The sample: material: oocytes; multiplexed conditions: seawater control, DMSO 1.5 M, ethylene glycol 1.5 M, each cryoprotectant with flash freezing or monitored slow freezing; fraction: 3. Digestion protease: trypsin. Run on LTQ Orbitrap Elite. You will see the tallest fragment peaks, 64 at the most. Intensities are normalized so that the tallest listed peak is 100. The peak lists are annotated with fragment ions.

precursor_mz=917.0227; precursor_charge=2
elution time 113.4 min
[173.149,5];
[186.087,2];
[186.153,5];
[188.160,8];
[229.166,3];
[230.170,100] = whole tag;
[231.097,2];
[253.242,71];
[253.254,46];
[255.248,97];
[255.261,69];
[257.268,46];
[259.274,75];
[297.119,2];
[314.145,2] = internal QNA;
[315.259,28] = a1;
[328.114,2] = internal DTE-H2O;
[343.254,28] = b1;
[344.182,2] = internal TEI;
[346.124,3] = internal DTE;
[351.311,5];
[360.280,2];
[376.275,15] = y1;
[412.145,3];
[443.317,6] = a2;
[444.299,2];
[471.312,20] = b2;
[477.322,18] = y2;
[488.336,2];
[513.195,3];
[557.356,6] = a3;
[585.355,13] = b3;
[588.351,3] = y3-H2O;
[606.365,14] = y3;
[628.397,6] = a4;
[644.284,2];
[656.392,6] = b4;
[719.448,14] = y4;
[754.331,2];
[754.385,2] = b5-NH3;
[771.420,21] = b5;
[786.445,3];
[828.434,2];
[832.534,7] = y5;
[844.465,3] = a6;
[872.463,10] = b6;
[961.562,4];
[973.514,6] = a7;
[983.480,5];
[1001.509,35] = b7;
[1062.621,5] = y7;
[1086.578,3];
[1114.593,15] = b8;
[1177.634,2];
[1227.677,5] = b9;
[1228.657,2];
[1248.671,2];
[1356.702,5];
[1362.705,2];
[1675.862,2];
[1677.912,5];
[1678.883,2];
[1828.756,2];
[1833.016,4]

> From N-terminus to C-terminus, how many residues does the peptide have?
12 residues long.

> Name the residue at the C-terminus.
Residue: lysine (K).

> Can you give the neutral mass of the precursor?
In daltons, 1832.031, from (m/z − 1.00728) × 2.

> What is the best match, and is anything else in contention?
  (tmt)-LQNADTEIIETK(tmt): 99%

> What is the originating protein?
Malate dehydrogenase, mitochondrial (MGAL_10B038946, A0A8B6GBJ7), residues 123 to 134.

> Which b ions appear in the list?
b1, b2, b3, b4, b5, b6, b7, b8 and b9.